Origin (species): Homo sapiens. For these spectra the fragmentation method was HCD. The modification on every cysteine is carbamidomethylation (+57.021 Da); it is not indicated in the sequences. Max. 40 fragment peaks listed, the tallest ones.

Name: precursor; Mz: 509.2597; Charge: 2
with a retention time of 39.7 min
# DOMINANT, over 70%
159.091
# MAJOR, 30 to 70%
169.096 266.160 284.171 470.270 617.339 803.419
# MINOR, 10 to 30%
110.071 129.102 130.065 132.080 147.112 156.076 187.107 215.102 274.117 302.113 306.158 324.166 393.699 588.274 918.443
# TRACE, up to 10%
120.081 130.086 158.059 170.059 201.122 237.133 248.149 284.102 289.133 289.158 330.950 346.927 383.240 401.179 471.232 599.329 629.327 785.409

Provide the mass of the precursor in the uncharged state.
A neutral mass of 1016.505 Da follows from (m/z − 1.00728) × 2.

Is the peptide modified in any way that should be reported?
Negative.

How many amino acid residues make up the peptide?
The peptide is 8 residues long.

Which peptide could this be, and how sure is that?
VDWFSVHK
Probability correct: 99%
Competing matches: -

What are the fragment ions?
- imm. H, 110.071
- imm. F, 120.081
- y1-H2O, 129.102
- y1-NH3, 130.086
- y1, 147.112
- imm. W, 159.091
- a2, 187.107
- b2, 215.102
- internal-VH, 237.133
- y2-H2O, 266.160
- internal-DW-CO, 274.117
- y2, 284.171
- internal-DW, 302.113
- internal-SVH, 324.166
- y3, 383.240
- y6-NH3 2+, 393.699
- b3, 401.179
- y4, 470.270
- internal-FSVH, 471.232
- y5-H2O, 599.329
- y5, 617.339
- y6-H2O, 785.409
- y6, 803.419
- y7, 918.443

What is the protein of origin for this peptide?
Cell surface glycoprotein MUC18 (MCAM, P43121), residues 60 to 67.

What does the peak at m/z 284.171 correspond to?
The signal at m/z 284.171 corresponds to y2, namely the last 2 residues (HK), charge 1+.